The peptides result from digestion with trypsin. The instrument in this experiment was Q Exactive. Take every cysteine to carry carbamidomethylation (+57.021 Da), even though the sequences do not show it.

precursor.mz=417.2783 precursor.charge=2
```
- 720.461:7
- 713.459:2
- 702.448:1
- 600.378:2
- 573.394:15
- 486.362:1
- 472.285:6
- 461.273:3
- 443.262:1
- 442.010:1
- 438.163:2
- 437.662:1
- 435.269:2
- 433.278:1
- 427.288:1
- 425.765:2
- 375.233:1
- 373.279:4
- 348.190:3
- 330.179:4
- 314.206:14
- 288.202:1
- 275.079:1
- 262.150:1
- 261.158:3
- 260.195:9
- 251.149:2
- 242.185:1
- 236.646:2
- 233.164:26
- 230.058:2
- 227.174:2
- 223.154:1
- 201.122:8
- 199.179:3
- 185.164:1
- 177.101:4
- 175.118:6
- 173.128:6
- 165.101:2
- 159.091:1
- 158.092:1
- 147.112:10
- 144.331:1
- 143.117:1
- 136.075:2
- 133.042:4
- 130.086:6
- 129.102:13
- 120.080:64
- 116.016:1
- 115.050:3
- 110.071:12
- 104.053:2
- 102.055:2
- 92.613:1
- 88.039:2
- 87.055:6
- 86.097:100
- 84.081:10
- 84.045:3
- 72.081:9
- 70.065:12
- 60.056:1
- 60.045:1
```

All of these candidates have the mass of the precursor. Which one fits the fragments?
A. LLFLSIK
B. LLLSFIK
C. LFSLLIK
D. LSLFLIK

Select C (LFSLLIK). Matched fragment ions of the b and y series: 4 for A, 5 for B, 9 for C and 7 for D.

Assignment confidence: probable
Fragment ions:
ion	m/z
y1 +K	147.112
y2 +I	260.195
y3 +L	373.279
y4 +L	486.362
y5 +S	573.394
y6 +F	720.461
b2 +LF	261.158
b3 +S	348.190
b4 +L	461.273
y1-H2O	129.102
y1-NH3	130.086
y2-H2O	242.185
y6-H2O	702.448
b3-H2O	330.179
b4-H2O	443.262
a2	233.164
a4	433.278
int(SL-CO)	173.128
int(LL-CO)	199.179
int(SL)	201.122
int(LL)	227.174
int(SLL)	314.206
int(SLLI)	427.288
imm. S	60.045
imm. K-NH3	84.081
imm. L/I	86.097
imm. F	120.080